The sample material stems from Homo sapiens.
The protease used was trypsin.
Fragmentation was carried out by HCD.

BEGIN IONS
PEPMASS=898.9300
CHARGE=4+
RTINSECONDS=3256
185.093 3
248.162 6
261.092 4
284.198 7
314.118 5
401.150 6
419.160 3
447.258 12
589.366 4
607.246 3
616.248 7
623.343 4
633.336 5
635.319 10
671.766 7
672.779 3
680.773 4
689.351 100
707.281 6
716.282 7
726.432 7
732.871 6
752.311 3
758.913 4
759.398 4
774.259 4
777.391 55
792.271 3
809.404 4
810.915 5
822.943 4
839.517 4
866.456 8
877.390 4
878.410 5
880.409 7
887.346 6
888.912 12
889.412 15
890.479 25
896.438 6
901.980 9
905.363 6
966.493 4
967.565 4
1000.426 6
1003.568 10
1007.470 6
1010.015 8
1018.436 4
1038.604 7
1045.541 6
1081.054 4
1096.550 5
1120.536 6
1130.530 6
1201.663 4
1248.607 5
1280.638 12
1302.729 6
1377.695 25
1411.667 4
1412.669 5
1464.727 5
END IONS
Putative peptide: QVEEDRQMDTEAAASEASQDVTYAQLHSLTLR [strong, 90%]
Modifications: none; Elemental formula: C148H238N44O58S; Error: +4.5 ppm; Protein match: Leukocyte immunoglobulin-like receptor subfamily B member 3 (LILRB3, O75022); Order not shown by the fragments: Q1-A12, D20-V21, S28-R32
Fragment annotation: y5 = 589.366, b11-NH3 2+ = 672.779, y6 = 726.432, b13 2+ = 752.311, y13 2+ = 758.913, y14 2+ = 822.943, y7 = 839.517, y15 2+ = 866.456, y16 2+ = 901.980, y17 2+ = 966.493, y8 = 967.565, y18 2+ = 1010.015, y9 = 1038.604, y19 2+ = 1045.541, y20 2+ = 1081.054, y10 = 1201.663, y11 = 1302.729